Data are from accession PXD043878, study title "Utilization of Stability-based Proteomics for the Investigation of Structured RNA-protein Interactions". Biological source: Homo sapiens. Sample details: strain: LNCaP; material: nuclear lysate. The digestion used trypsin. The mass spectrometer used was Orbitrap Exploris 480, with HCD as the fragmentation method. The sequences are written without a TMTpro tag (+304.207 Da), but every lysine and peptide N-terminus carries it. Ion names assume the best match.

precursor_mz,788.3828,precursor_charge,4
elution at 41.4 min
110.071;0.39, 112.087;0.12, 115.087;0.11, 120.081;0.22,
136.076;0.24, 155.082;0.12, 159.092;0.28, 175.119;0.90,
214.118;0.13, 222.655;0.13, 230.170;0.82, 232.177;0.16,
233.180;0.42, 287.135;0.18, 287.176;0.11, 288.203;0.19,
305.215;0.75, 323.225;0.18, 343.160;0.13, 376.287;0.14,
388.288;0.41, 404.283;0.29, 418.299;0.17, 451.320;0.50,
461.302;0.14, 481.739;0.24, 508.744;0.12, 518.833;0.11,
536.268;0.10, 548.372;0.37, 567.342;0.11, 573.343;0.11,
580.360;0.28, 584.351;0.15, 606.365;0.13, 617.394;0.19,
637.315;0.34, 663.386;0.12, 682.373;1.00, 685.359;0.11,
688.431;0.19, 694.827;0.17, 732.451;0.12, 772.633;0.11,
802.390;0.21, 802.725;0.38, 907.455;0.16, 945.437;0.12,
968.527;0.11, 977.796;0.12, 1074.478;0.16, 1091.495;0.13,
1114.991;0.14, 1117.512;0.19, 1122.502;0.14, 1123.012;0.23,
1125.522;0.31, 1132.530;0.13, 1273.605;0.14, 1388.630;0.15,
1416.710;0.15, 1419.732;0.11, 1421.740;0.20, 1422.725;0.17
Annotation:
m/z 175.119: y1
m/z 288.203: y2
m/z 222.655: y3 2+
m/z 573.343: y4
m/z 287.176: y4 2+
m/z 481.739: y7 2+
m/z 1091.495: y8
m/z 404.283: b1
m/z 567.342: b2
m/z 682.373: b3
m/z 606.365: b5 2+
m/z 663.386: b6 2+
m/z 907.455: b10 2+
m/z 685.359: y5-NH3
m/z 945.437: y7-NH3
m/z 1074.478: y8-NH3
m/z 376.287: a1
m/z 112.087: Imm-R-NH3
m/z 136.076: Imm-Y
m/z 305.215: cleaved tag
Best hit: VYDPKNEEDDM(+15.99)VEMEEERLR (very strong)
PTMs: oxidation on M11; Chemical formula: C120[13C]14H214N30[15N]4O48S2; Monoisotopic mass: 3149.5142 Da; Bonds covered: 12 of 19; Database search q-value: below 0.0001; Source protein: Nucleobindin-2 (NUCB2, P80303); Residues: 277-296; Species: Homo sapiens; Neutral mass: 3149.502 Da; Residues the ladder does not order: P4-K5, E7-D10, M11-V12, M14-E16